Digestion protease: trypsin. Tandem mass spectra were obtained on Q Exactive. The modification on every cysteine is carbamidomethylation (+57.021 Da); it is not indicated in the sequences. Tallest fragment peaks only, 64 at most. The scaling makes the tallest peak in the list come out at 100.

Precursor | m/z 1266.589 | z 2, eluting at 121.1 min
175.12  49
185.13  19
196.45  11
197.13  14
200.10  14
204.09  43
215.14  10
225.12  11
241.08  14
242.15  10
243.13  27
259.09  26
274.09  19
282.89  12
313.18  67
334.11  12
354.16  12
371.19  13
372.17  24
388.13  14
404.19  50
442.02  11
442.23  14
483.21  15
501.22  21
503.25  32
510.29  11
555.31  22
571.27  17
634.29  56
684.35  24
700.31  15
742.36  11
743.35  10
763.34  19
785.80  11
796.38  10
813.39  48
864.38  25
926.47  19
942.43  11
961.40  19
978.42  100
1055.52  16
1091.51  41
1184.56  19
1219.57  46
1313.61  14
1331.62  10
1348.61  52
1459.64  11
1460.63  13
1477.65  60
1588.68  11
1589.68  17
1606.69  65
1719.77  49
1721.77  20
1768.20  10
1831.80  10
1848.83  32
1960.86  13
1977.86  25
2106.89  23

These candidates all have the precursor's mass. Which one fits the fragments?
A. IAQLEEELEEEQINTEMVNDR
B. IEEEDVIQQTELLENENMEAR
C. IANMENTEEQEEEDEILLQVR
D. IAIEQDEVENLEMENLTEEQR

Choice A, IAQLEEELEEEQINTEMVNDR. Matching the b and y ions to the spectrum gives 25 for A, 4 for B, 2 for C and 4 for D.

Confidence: near certain, 99%
Fragment ions: 978.42 = y8, 313.18 = b3, 1606.69 = y13, 1477.65 = y12, 634.29 = y5, 1348.61 = y11, 404.19 = y3, 175.12 = y1, 1719.77 = y14, 813.39 = b7, 1219.57 = y10, 1091.51 = y9, 1848.83 = y15, 503.25 = y4, 243.13 = int(LE), 259.09 = int(EE), 1977.86 = y16, 864.38 = y7, 684.35 = b6, 372.17 = int(LEE), 2106.89 = y17, 555.31 = b5, 501.22 = int(LEEE), 185.13 = b2, 961.40 = y8-NH3, 926.47 = b8, 763.34 = y6, 1184.56 = b10, 1589.68 = y13-NH3, 1055.52 = b9, 442.23 = int(AQLE), 1313.61 = b11, 388.13 = int(EEE), 200.10 = int(AQ), 241.08 = int(EE-H2O), 371.19 = int(QLE), 1460.63 = y12-NH3, 354.16 = int(LEE-H2O), 225.12 = int(LE-H2O), 1459.64 = y12-H2O, 1588.68 = y13-H2O, 1831.80 = y15-NH3, 215.14 = int(LE-CO), 242.15 = int(QL)